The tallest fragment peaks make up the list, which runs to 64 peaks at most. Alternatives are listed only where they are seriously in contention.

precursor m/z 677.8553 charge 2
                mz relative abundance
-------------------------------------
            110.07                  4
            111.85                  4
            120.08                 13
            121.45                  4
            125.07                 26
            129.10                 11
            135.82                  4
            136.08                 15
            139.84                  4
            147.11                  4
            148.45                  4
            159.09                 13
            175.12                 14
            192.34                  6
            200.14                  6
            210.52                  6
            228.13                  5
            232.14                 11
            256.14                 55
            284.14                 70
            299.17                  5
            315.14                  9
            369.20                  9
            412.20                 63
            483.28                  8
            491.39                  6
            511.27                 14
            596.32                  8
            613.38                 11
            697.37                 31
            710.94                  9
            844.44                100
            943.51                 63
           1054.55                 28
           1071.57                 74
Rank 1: PWQVFTNIHGR, very strong
Formula: C63H91N19O15
Calculated monoisotopic mass: 1353.6942 Da
Backbone bonds with an ion: 8 of 10
Protein match: Complement C1r subcomponent (C1R, P00736)
Residues: 476-486
Taxon: Homo sapiens
Measured neutral mass: 1353.696 Da
Labelled peaks:
  110.07 imm. H
  120.08 imm. F
  159.09 imm. W
  175.12 y1+
  200.14 internal QV-CO
  228.13 internal QV
  232.14 y2+
  256.14 a2+
  284.14 b2+
  315.14 internal WQ
  369.20 y3+
  412.20 b3+
  511.27 b4+
  596.32 y5+
  697.37 y6+
  844.44 y7+
  943.51 y8+
  1054.55 y9-NH3+
  1071.57 y9+

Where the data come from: The sample was sourced from Homo sapiens. Fragmented by HCD.